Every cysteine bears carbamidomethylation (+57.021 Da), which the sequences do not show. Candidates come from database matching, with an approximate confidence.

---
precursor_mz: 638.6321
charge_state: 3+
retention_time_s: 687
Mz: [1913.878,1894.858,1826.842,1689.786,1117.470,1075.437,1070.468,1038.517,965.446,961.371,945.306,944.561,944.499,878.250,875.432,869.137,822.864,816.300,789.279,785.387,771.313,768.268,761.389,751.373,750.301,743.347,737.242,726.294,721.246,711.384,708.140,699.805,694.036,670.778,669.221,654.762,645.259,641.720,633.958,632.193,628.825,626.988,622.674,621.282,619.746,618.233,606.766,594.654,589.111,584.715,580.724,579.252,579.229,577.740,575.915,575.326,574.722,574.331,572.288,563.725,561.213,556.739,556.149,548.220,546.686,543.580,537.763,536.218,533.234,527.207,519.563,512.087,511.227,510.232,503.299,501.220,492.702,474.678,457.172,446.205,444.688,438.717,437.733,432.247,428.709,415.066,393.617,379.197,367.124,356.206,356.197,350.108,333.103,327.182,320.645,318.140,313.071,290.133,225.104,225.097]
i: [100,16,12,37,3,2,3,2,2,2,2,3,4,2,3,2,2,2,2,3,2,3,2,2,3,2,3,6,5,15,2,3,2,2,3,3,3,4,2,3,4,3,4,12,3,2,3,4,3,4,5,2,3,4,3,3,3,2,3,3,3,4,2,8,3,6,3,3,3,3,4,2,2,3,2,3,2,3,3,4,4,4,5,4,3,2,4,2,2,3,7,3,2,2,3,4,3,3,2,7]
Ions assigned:
503.30: y4+
574.33: y5+ +A
711.38: y6+ +H
356.20: y6++
437.73: y7++ +Y
537.76: y9++ +AE
1689.79: y15+
1826.84: y16+ +H
225.10: b2+ +SH
510.23: b5+ +GDL
726.29: b7+ +SE
670.78: b12++
579.25: b6-H2O+
290.13: b6-H2O++
1913.88: precursor+
Interpretation: SHGDLSENAEYHAAKER (high)
PTMs: none; Calculated mass: 1912.8664 Da; Matched intensity: 42%; Bond coverage: 9 of 16; Taxon: Caulobacter vibrioides; Precursor neutral mass: 1912.874 Da

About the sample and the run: The sample is from Caulobacter vibrioides NA1000. enzyme=trypsin. Spectra were acquired on timsTOF Pro.